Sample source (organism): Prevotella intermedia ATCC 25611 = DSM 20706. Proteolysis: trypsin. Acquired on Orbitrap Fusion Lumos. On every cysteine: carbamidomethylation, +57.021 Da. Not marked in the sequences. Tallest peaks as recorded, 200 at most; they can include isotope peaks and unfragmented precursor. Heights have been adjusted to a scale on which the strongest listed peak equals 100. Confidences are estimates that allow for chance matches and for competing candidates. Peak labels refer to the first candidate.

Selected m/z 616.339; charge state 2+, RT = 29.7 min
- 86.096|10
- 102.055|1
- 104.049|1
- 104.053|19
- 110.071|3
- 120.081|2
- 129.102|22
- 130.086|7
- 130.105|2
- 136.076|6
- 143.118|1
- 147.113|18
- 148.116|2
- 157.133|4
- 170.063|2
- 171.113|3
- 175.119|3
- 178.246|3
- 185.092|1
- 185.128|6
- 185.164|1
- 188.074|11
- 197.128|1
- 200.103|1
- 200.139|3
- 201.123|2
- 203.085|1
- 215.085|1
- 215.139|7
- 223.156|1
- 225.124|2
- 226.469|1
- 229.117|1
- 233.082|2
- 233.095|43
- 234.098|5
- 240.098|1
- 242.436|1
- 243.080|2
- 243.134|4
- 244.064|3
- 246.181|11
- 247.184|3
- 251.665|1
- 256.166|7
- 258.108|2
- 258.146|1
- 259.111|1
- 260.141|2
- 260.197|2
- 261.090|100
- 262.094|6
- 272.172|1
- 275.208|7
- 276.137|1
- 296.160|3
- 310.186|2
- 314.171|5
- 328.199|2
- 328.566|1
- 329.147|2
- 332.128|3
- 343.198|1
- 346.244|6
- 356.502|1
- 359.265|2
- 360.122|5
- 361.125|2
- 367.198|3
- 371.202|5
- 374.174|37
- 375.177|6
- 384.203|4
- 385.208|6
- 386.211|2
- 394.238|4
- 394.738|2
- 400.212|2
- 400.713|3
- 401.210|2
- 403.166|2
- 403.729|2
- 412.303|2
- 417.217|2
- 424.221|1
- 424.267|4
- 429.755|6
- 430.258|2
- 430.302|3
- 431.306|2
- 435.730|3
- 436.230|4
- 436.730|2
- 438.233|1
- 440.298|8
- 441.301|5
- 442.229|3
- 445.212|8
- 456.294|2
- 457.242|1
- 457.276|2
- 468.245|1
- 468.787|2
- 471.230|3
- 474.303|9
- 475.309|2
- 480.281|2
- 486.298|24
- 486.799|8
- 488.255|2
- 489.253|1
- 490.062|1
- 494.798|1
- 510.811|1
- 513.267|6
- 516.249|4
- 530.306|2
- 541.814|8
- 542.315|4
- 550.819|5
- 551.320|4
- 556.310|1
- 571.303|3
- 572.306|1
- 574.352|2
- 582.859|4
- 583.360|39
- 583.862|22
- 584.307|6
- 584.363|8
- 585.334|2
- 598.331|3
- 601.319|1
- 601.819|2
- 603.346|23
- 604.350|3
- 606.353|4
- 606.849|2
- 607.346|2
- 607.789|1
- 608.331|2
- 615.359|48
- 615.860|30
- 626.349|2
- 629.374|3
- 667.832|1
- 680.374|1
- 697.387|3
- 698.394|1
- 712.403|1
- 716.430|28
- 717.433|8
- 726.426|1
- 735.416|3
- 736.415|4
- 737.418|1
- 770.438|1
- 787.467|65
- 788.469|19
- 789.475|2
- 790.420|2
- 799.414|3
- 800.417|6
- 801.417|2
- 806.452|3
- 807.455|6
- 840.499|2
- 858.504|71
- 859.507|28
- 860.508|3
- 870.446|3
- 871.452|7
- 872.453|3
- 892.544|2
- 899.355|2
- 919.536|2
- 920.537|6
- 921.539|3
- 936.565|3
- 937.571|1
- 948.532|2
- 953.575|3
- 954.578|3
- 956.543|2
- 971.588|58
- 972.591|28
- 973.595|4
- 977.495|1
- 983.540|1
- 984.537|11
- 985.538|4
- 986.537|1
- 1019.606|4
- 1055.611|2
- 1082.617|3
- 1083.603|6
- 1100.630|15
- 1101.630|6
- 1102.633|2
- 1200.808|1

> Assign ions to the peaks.
y1 +K at 147.11; y2 +K at 275.21; y3 +A at 346.24; y4 +Q at 474.30; y5 +E at 603.35; y6 +L at 716.43; y7 +A at 787.47; y7 2+ at 394.24; y8 +A at 858.50; y8 2+ at 429.76; y9 +L at 971.59; y9 2+ at 486.30; y10 +E at 1100.63; y10 2+ at 550.82; b2 +ME at 261.09; b3 +L at 374.17; b4 +A at 445.21; b5 +A at 516.25; y1-H2O at 129.10; y1-NH3 at 130.09; y4-H2O at 456.29; y4-NH3 at 457.28; y5-H2O at 585.33; y7-NH3 at 770.44; y8-H2O at 840.50; y9-H2O at 953.58; y10-H2O at 1082.62; y10-NH3 at 1083.60; y10-H2O 2+ at 541.81; b2-H2O at 243.08; a2 at 233.10; a4 at 417.22; a5 at 488.26; LA-CO internal at 157.13; LA internal at 185.13; QA internal at 200.10; AK internal at 200.14; EL-CO internal at 215.14; EL-H2O internal at 225.12; EQ-H2O internal at 240.10; EL internal at 243.13; LAA internal at 256.17; EQ internal at 258.11; ELA-H2O internal at 296.16; ELA internal at 314.17; QAK internal at 328.20; EQA internal at 329.15; ELAA internal at 385.21; ALEQ internal at 442.23; EQAK internal at 457.24; imm(L/I) at 86.10; imm(E) at 102.06; imm(M) at 104.05; y1-H2O iso1 at 130.11; y1 iso1 at 148.12; a2 iso1 at 234.10; b2 iso1 at 262.09; b3 iso1 at 375.18; ELAA internal iso1 at 386.21; y7 2+ iso1 at 394.74; y8 2+ iso1 at 430.26; y4 iso1 at 475.31; y9 2+ iso1 at 486.80; y10-H2O 2+ iso1 at 542.32; y10 2+ iso1 at 551.32; y5 iso1 at 604.35; y6 iso1 at 717.43; y7 iso1 at 788.47; y7 iso2 at 789.48; y8 iso1 at 859.51; y8 iso2 at 860.51; y9-H2O iso1 at 954.58; y9 iso1 at 972.59; y9 iso2 at 973.60; y10 iso1 at 1101.63; y10 iso2 at 1102.63

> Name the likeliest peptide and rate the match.
MELAALEQAKK
How sure: 0.99
Probably co-isolated: RVAIPM(ox)DAIVK (2+), giving y2 at 246.18; y3 at 359.27; y4 at 430.30; b4 at 440.30; b7 at 799.41; b8 at 870.45; b9 at 983.54